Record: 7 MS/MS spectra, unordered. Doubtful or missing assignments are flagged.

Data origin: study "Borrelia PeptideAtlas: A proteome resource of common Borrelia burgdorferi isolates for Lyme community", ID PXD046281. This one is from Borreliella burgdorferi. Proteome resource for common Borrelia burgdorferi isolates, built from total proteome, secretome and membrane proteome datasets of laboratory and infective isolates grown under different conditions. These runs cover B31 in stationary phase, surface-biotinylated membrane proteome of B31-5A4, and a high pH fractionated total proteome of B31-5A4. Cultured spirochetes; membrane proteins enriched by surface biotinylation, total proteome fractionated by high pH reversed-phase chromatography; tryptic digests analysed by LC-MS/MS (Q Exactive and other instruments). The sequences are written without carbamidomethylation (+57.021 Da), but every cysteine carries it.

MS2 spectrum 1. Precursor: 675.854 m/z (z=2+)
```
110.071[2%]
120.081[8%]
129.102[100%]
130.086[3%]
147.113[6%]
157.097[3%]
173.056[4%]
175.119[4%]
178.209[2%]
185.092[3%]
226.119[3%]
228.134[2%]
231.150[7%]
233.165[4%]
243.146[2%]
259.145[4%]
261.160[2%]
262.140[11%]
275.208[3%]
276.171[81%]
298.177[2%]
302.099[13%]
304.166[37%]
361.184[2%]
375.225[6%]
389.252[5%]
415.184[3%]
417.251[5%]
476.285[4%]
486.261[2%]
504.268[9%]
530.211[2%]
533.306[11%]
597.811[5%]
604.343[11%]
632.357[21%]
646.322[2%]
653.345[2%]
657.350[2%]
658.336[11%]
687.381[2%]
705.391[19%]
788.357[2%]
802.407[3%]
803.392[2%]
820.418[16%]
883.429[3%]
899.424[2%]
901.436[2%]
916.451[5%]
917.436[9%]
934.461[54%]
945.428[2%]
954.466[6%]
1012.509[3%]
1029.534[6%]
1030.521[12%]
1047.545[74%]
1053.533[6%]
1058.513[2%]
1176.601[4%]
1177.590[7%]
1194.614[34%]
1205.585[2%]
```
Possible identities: not identified

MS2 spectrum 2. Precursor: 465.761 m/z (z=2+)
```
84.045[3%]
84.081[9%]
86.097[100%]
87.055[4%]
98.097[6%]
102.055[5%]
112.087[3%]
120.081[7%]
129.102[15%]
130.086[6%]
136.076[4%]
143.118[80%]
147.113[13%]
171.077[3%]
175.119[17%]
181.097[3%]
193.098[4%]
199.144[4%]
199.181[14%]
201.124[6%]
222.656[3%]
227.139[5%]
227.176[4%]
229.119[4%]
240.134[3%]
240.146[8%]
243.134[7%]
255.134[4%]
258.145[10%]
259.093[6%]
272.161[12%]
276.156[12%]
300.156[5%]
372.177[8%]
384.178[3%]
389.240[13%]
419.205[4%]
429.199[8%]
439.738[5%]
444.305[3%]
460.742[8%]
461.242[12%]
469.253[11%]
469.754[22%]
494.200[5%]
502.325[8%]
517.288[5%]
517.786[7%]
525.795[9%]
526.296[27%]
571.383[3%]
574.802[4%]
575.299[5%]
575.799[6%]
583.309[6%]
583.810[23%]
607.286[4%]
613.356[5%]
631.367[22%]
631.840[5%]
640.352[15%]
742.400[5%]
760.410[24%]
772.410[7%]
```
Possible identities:
#1 [Acetyl]-KEELLEK	very high
Modifications: acetylation on the N-terminus
Molecular formula: C41H71N9O15
Calculated monoisotopic mass: 929.5070 Da
Annotation:
imm E-H2O	84.045
imm K-NH3	84.081
imm L/I	86.097
imm E	102.055
y1-H2O+	129.102
y1-NH3+	130.086
a1+	143.118
y1+	147.113
internal LL-CO	199.181
internal LL	227.176
internal EL	243.134
y2-H2O+	258.145
internal EE	259.093
a2+	272.161
y2+	276.156
b2+	300.156
internal EEL	372.177
y3+	389.240
b3+	429.199
y4+	502.325
y5-H2O+	613.356
y5+	631.367
y6-H2O+	742.400
y6+	760.410

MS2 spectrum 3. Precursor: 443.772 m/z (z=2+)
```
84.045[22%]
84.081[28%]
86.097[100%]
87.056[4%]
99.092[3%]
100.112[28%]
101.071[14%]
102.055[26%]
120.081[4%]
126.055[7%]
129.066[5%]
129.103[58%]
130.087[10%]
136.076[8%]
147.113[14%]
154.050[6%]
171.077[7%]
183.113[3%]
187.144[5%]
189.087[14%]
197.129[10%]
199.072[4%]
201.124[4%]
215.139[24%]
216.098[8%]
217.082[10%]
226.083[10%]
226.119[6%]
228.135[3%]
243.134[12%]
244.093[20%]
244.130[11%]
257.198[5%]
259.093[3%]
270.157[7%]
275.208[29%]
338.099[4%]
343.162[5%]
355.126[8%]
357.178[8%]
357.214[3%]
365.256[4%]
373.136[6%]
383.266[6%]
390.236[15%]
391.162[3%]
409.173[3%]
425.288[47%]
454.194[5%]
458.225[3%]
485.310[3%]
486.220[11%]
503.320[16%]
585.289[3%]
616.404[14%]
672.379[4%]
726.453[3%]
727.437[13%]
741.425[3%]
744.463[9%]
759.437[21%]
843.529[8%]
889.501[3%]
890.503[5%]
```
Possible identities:
#1 [Acetyl]-VQIIDKK picked at isotope +1	high
Modifications: acetylation on the N-terminus
Molecular formula: C40H72N10O12
Calculated monoisotopic mass: 884.5331 Da
Annotation:
imm Q-NH3	84.045
imm K-NH3	84.081
imm L/I	86.097
imm Q	101.071
y1-H2O+	129.103
y1-NH3+	130.087
y1+	147.113
y2-H2O+	257.198
y2+	275.208
internal IDK	357.214
y3+	390.236
y4-H2O+	485.310
y4+	503.320
y5+	616.404
y6-H2O+	726.453
y6-NH3+	727.437
y6+	744.463

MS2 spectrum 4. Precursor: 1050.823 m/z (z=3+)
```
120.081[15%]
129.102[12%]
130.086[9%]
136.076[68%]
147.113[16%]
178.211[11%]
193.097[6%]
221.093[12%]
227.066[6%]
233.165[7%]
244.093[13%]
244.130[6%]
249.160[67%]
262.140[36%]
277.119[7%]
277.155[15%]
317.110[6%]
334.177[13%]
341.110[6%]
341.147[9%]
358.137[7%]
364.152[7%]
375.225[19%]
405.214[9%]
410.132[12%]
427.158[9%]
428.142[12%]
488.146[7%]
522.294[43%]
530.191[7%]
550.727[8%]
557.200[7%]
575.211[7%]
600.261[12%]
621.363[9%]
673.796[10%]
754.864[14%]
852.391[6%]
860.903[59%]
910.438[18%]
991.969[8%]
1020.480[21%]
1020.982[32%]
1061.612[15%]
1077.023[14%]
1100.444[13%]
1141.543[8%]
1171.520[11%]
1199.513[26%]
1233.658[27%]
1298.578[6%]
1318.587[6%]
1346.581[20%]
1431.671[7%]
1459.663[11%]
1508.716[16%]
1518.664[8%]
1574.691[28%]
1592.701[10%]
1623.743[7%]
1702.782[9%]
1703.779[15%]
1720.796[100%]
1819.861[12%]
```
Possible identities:
#1 YIQDNSFELGYVPDCDGDRGNLVFIDK picked at isotope +1	high
Modifications: only the fixed ones
Molecular formula: C139H205N35O47S
Calculated monoisotopic mass: 3148.4448 Da
Annotation:
imm F	120.081
y1-H2O+	129.102
y1-NH3+	130.086
imm Y	136.076
y1+	147.113
internal GY-CO	193.097
internal GY	221.093
internal QD	244.093
y2-H2O+	244.130
a2+	249.160
y2+	262.140
internal FE	277.119
b2+	277.155
internal DNS	317.110
internal LGY	334.177
internal QDN	358.137
internal SFE	364.152
y3+	375.225
b3+	405.214
internal PDCD	488.146
y4+	522.294
y5+	621.363
y13++	754.864
y15-NH3++	852.391
y15++	860.903
y16++	910.438
y17++	991.969
y18++	1020.480
y18++ 13C	1020.982
y9+	1061.612
y19++	1077.023
y20++	1141.543
b21-H2O++	1199.513
y11+	1233.658
y13+	1508.716
y14+	1623.743
y15-H2O+	1702.782
y15-NH3+	1703.779
y15+	1720.796
y16+	1819.861

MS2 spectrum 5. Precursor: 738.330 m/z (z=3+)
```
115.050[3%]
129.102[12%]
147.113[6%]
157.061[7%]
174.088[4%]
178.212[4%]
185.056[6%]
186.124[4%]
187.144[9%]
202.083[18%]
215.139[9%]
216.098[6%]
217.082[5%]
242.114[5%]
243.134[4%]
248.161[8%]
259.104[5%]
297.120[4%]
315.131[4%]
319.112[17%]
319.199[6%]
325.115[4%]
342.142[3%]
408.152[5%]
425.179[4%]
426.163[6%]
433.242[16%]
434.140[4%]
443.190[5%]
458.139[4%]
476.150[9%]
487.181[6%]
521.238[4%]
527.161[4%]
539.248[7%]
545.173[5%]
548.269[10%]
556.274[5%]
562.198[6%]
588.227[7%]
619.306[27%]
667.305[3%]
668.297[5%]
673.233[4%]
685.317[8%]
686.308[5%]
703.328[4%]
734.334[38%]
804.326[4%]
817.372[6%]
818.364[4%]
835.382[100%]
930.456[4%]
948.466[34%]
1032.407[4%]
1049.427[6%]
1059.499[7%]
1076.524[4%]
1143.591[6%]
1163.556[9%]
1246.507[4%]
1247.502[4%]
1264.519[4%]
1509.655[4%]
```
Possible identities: unassigned

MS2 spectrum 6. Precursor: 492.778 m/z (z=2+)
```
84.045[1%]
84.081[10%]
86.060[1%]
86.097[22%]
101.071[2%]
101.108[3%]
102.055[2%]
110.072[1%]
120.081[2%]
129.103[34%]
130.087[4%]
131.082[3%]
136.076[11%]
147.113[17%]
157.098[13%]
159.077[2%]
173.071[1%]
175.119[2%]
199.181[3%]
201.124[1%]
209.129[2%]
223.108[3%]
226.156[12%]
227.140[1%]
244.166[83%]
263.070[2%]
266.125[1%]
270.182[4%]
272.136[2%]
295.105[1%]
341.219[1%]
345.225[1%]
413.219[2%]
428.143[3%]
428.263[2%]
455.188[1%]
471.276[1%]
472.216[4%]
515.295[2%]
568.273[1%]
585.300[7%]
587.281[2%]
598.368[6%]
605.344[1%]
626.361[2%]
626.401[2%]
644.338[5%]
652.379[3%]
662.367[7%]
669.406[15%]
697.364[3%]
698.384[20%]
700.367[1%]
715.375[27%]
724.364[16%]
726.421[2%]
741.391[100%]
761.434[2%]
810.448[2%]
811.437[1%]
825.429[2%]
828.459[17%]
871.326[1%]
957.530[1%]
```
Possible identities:
#1 [Acetyl]-IIAERDPK picked at isotope +1	very high
Modifications: acetylation on the N-terminus
Molecular formula: C43H74N12O14
Calculated monoisotopic mass: 982.5447 Da
Annotation:
imm E-H2O	84.045
imm K-NH3	84.081
imm L/I	86.097
imm K	101.108
imm E	102.055
y1-H2O+	129.103
y1-NH3+	130.087
y1+	147.113
y2-H2O+	226.156
y2-NH3+	227.140
y2+	244.166
internal AERD	472.216
y4+	515.295
y5+	644.338
y6-H2O+	697.364
y6+	715.375
y7-H2O+	810.448
y7-NH3+	811.437
y7+	828.459

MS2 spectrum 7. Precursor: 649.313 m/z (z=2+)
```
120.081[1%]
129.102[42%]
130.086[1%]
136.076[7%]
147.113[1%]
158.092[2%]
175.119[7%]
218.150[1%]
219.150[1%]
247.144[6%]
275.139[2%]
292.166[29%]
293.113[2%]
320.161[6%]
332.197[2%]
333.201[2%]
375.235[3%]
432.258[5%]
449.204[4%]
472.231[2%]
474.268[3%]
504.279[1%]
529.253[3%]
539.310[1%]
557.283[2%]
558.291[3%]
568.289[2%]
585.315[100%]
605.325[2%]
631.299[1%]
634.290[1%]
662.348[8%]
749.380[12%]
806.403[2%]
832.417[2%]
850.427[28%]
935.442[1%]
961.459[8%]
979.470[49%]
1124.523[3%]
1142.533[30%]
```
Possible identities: not identified